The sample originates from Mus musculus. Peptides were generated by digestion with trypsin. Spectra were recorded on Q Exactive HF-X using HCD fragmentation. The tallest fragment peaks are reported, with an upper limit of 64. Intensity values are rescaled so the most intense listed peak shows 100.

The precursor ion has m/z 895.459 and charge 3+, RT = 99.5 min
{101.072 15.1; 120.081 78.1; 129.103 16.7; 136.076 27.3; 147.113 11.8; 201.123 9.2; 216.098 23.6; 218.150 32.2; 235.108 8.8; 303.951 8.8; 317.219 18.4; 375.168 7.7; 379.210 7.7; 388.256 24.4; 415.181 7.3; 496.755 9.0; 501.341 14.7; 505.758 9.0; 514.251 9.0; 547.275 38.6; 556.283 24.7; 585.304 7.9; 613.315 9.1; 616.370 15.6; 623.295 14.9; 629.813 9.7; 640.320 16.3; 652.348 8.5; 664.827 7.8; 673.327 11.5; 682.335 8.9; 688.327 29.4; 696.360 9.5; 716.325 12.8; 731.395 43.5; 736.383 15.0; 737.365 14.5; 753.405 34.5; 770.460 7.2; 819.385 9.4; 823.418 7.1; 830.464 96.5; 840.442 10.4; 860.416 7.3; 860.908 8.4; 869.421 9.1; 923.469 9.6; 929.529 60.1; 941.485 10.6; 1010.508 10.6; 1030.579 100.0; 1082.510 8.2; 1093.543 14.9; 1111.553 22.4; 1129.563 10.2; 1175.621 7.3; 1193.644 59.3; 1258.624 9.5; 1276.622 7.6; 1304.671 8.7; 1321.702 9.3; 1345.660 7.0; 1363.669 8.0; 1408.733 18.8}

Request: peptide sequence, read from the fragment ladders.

With a charge of 3+, the precursor at m/z 895.459 amounts to 2683.355 Da as a neutral molecule.

The y ions, taken from the C-terminus, build up from water plus a proton (19.018):
y1 147.113: +128.095 = K
y2 218.150: +71.037 = A
y3 317.219: +99.069 = V
y4 388.256: +71.037 = A
y5 501.341: +113.085 = L/I
y6 616.370: +115.029 = D
y7 731.395: +115.025 = D
y8 830.464: +99.069 = V
y9 929.529: +99.065 = V
y10 1030.579: +101.050 = T
y11 1193.644: +163.065 = Y
y12 1321.702: +128.058 = Q
y13 1408.733: +87.031 = S
What is left from the last y ion to MH+: 1275.63 = an open gap

Beginning at a proton (1.007), read the b ions from the N-terminus:
b(n) 379.210: +378.203 = an open gap
b(n) 640.320: +261.110 = possibly F + N
b(n) 753.405: +113.085 = L/I
b(n) 840.442: +87.037 = S
b(n) 941.485: +101.043 = T
b(n) 1129.563: +188.078 = possibly G + M, or S + T
b(n) 1276.622: +147.059 = F
b(n) 1363.669: +87.047 = S

The steps fix [378.203 Da][261.110 Da]LST[188.078 Da]FSQYTVVDDLAVAK, where a mass stands for residues that they leave open. Leu and Ile weigh the same, so both are written L.

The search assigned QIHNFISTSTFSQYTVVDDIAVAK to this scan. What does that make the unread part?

QIH accounts for the 378.203 gap (calc. 378.202).
NF accounts for the 261.110 gap (calc. 261.111).
ST accounts for the 188.078 gap (calc. 188.080).
Total: 2683.349 Da calculated, 2683.355 Da from the precursor.

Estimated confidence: 99%
Identified fragments:
y1 147.113
y2 218.150
y3 317.219
y4 388.256
y5 501.341
y6 616.370
y7 731.395
y8 830.464
y9 929.529
y10 1030.579
y11 1193.644
y12 1321.702
y13 1408.733
b3 379.210
b5 640.320
b6 753.405
b7 840.442
b8 941.485
b10 1129.563
b11 1276.622
b12 1363.669
b12 2+ 682.335
y1-H2O 129.103
y2-NH3 201.123
y12-NH3 1304.671
y12-H2O 2+ 652.348
y13-NH3 2+ 696.360
b5-NH3 623.295
b6-NH3 736.383
b7-NH3 823.418
b8-H2O 923.469
b9-H2O 1010.508
b9-H2O 2+ 505.758
b10-H2O 1111.553
b10-H2O 2+ 556.283
b11-H2O 1258.624
b11-H2O 2+ 629.813
b12-H2O 1345.660
b12-H2O 2+ 673.327
b13-H2O 2+ 737.365
b14-NH3 2+ 819.385
b15-H2O 2+ 869.421
a1 101.072
internal-SQ 216.098
internal-FS 235.108
internal-DDIA 415.181
immonium F 120.081
immonium Y 136.076